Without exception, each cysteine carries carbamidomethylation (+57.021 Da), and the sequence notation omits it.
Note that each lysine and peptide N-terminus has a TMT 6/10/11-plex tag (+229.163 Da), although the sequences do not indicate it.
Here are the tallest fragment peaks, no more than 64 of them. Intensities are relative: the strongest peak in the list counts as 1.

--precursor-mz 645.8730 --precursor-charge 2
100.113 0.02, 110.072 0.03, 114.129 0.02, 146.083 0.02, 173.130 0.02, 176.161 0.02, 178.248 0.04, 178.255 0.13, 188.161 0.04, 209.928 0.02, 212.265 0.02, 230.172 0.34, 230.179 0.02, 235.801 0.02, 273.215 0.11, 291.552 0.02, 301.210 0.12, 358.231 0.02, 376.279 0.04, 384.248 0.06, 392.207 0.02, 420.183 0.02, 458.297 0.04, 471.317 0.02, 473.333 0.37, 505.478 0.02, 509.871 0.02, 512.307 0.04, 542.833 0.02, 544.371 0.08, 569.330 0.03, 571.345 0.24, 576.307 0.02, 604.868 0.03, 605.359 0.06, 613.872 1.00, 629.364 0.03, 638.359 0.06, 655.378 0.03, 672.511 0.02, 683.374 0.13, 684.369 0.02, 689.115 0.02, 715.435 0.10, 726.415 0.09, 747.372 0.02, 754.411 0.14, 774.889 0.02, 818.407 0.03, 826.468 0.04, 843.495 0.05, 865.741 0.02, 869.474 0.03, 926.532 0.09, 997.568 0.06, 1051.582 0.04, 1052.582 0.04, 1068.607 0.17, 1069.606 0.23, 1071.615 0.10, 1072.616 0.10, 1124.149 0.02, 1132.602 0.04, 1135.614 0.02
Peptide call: AM(+15.99)QGNAPK
Conf.: almost certain, 99%
Modifications: oxidation on M2; Formula: C49[13C]8H97N13[15N]2O16S; Monoisotopic mass: 1289.7168 Da; Bond coverage: 6 of 7; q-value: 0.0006; From protein: Amino acid permease-associated region (Dhaf_1325, B8G263); Position in protein: 312-319; Species: Desulfitobacterium hafniense; Peptide ends: one end was not made by the enzyme; Order not shown by the fragments: G4-N5
Interpreted peaks:
100.113 0.02 "n/a", 110.072 0.03 "n/a", 114.129 0.02 "n/a", 146.083 0.02 "n/a", 173.130 0.02 "n/a", 176.161 0.02 "n/a", 178.248 0.04 "n/a", 178.255 0.13 "n/a", 188.161 0.04 "n/a", 209.928 0.02 "n/a", 212.265 0.02 "n/a", 230.172 0.34 "tag ion", 230.179 0.02 "n/a", 235.801 0.02 "n/a", 273.215 0.11 "a1", 291.552 0.02 "n/a", 301.210 0.12 "b1", 358.231 0.02 "n/a", 376.279 0.04 "y1", 384.248 0.06 "b2-CH4SO", 392.207 0.02 "n/a", 420.183 0.02 "n/a", 458.297 0.04 "n/a", 471.317 0.02 "n/a", 473.333 0.37 "y2", 505.478 0.02 "n/a", 509.871 0.02 "n/a", 512.307 0.04 "b3-CH4SO", 542.833 0.02 "n/a", 544.371 0.08 "y3", 569.330 0.03 "b4-CH4SO", 571.345 0.24 "n/a", 576.307 0.02 "b3", 604.868 0.03 "n/a", 605.359 0.06 "n/a", 613.872 1.00 "p-CH4SO^2", 629.364 0.03 "n/a", 638.359 0.06 "n/a", 655.378 0.03 "n/a", 672.511 0.02 "n/a", 683.374 0.13 "b5-CH4SO", 684.369 0.02 "n/a", 689.115 0.02 "n/a", 715.435 0.10 "y5", 726.415 0.09 "n/a", 747.372 0.02 "b5", 754.411 0.14 "b6-CH4SO", 774.889 0.02 "n/a", 818.407 0.03 "b6", 826.468 0.04 "y6-NH3", 843.495 0.05 "y6", 865.741 0.02 "n/a", 869.474 0.03 "n/a", 926.532 0.09 "y7-CH4SO", 997.568 0.06 "n/a", 1051.582 0.04 "n/a", 1052.582 0.04 "n/a", 1068.607 0.17 "n/a", 1069.606 0.23 "n/a", 1071.615 0.10 "n/a", 1072.616 0.10 "n/a", 1124.149 0.02 "n/a", 1132.602 0.04 "n/a", 1135.614 0.02 "n/a"

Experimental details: The material is from Desulfitobacterium hafniense DCB-2. Sample details: strain: DCB-2; material: cells; extract: OFF-Gel peptide fraction; fraction: 12. Protein digestion was performed with trypsin. Spectra from Orbitrap Fusion Lumos, fragmentation method HCD.